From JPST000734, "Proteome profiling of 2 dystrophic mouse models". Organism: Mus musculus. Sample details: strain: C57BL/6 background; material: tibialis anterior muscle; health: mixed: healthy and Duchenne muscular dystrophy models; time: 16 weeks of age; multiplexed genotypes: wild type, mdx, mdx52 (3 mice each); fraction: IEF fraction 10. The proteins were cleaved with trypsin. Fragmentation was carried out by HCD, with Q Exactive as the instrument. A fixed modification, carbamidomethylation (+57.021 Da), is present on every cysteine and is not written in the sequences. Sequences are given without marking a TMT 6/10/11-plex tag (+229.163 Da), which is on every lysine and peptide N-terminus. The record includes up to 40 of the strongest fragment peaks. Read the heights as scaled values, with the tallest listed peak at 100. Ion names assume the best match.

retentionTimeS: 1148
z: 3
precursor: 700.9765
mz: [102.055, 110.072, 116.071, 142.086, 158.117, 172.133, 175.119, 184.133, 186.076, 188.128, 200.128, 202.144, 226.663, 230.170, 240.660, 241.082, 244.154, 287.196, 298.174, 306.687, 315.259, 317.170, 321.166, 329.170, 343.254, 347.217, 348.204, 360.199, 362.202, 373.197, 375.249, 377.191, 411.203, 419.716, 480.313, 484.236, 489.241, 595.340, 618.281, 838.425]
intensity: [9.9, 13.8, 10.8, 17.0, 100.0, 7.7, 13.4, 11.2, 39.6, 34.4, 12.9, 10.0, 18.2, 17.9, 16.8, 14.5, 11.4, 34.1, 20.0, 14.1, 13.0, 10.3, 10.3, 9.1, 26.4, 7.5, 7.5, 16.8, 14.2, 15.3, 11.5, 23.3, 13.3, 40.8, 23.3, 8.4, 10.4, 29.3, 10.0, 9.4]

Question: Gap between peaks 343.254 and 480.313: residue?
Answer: The gap comes to 137.059. The residue that fits is histidine (H), residue mass 137.059.

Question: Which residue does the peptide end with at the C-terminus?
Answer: That is arginine (R).

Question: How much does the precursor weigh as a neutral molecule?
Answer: 2099.908 Da, from (m/z − 1.00728) × 3.

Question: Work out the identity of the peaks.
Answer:
ion	m/z
immonium E	102.055
immonium H	110.072
y_1	175.119
tag ion	230.170
b_2++	240.660
b_3++	298.174
a_1	315.259
b_1	343.254
y_3	360.199
b_4++	362.202
b_5-NH3++	411.203
b_5++	419.716
b_2	480.313
b_6++	484.236
y_4	489.241
b_3	595.340
y_5	618.281
b_5	838.425

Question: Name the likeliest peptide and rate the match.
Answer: IHDQDEEEEEEEGQR
Estimated probability: 99%

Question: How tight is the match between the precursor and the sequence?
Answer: A theoretical m/z of 700.9767 puts the error at -0.3 ppm.

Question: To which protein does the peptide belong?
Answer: NSFL1 cofactor p47 (Nsfl1c, Q9CZ44), residues 79 to 93.

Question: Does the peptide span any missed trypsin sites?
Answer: Zero.

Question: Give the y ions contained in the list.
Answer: y1, y3, y4 and y5.